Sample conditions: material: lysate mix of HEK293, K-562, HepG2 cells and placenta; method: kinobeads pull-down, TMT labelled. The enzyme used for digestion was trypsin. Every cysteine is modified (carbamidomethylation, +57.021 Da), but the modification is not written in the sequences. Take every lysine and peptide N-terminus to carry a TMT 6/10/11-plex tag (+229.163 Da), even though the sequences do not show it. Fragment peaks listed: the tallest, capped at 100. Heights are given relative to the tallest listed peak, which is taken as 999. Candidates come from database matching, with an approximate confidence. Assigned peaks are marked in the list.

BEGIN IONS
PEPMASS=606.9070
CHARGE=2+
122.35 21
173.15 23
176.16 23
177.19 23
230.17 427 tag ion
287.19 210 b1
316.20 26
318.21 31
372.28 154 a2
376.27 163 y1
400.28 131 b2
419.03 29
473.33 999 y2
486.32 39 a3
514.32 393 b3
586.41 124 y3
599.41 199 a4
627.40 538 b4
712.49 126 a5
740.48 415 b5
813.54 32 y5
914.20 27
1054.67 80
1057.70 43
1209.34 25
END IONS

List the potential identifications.
GLNLLPK
Confidence in the match: 99%

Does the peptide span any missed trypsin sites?
Zero missed sites.

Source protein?
Angiopoietin-1 receptor (TEK, Q02763), residues 548 to 554.

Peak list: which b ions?
b1, b2, b3, b4 and b5.